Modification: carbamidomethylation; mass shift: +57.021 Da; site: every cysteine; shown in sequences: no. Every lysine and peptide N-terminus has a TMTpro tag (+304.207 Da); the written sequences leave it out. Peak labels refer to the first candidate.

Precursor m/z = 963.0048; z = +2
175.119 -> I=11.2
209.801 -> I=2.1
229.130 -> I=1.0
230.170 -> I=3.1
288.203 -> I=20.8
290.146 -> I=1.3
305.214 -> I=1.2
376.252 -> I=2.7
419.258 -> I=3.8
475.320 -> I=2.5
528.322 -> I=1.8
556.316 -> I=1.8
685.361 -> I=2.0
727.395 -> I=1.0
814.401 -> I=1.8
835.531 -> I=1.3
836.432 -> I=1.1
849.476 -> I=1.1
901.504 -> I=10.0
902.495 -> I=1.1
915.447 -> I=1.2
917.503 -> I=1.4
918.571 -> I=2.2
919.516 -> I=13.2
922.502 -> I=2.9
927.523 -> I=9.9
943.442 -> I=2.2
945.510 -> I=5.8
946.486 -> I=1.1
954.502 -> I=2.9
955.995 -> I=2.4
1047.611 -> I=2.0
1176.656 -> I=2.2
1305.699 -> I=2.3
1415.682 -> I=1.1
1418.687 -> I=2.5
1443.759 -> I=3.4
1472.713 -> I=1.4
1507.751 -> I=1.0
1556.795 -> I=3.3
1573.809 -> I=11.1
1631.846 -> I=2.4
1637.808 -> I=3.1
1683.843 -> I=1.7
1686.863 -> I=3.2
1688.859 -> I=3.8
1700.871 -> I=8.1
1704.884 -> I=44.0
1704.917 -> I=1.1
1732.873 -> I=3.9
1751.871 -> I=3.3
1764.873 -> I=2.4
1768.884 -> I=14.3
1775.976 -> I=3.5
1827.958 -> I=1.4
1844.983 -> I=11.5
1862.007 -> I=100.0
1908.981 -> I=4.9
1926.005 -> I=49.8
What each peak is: 175.119 [y1]; 288.203 [y2]; 305.214 [intact tag]; 419.258 [b1]; 528.322 [a2]; 556.316 [b2]; 685.361 [b3]; 814.401 [b4]; 835.531 [y4]; 915.447 [a5]; 918.571 [y5-CH4SO]; 943.442 [b5]; 1047.611 [y6-CH4SO]; 1176.656 [y7-CH4SO]; 1305.699 [y8-CH4SO]; 1573.809 [b8-CH4SO]; 1637.808 [b8]; 1732.873 [b9-H2O]
Best hit: NHEEEM(+15.99)KDLR [fairly high]
Elemental formula: C68[13C]14H135N19[15N]4O27S | Calculated monoisotopic mass: 1923.9970 Da | Precursor error: -1.0 ppm | Share of listed intensity explained: 18% | Backbone bonds with an ion: 8 of 9 | From protein: Keratin, type I cytoskeletal 10 (KRT10, P13645) | Position in protein: 286-295 | Residues the ladder does not order: K7-D8

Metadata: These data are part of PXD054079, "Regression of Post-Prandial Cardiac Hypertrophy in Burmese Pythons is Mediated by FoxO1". The sample derives from Python bivittatus. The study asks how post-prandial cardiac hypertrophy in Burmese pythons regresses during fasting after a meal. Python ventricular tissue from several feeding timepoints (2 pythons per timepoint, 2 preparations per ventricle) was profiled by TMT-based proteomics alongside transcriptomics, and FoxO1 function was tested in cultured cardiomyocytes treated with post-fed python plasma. Experimental condition: material: heart ventricle tissue; mixed: pooled feeding timepoints (TMT multiplex). Proteins were digested with trypsin. Analysis was carried out on Q Exactive HF-X. Fragment peaks have been charge-reduced to 1+ wherever their charge could be determined.